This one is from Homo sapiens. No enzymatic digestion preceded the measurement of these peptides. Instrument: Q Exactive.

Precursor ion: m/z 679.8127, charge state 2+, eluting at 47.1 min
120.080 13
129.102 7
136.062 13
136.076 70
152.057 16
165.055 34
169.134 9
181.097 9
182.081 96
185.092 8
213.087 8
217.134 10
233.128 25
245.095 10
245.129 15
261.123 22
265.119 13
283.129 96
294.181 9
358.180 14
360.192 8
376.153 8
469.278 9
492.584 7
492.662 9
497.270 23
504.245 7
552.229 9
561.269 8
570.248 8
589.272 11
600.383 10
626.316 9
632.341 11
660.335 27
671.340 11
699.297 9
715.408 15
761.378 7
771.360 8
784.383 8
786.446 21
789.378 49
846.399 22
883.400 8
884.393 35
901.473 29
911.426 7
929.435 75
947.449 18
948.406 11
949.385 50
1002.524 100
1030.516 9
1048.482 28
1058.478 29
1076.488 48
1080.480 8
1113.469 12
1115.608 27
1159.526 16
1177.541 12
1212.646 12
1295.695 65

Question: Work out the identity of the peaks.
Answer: y1 +Y (182.081), y2 +T (283.129), b2 +YP (261.123), b3 +V (360.192), b5 +GS (504.245), b6 +G (561.269), b7 +V (660.335), b8 +E (789.378), b9 +G (846.399), b10 +T (947.449), b11 +E (1076.488), b12 +T (1177.541), y2-H2O (265.119), y5-H2O (552.229), y11-H2O (1080.480), b8-H2O (771.360), b10-H2O (929.435), b11-H2O (1058.478), b12-H2O (1159.526), a2 (233.128), a7 (632.341), a8 (761.378), int PVGSGV (497.270), imm Y (136.076)

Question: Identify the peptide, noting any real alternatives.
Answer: YPVGSGVEGTETY
Probability correct: 0.85
Other possibilities: PYVGSGVEGTETY 0.15
The order of two neighbouring residues is in doubt.
Apparently also in the isolation window: M(+15.99)PITDADQIRAL, 2+, precursor 680.35. Ions: b2 (245.095), b3 (358.180), y5 (600.383), y6 (715.408), y7 (786.446), y8 (901.473), y9 (1002.524), y10 (1115.608)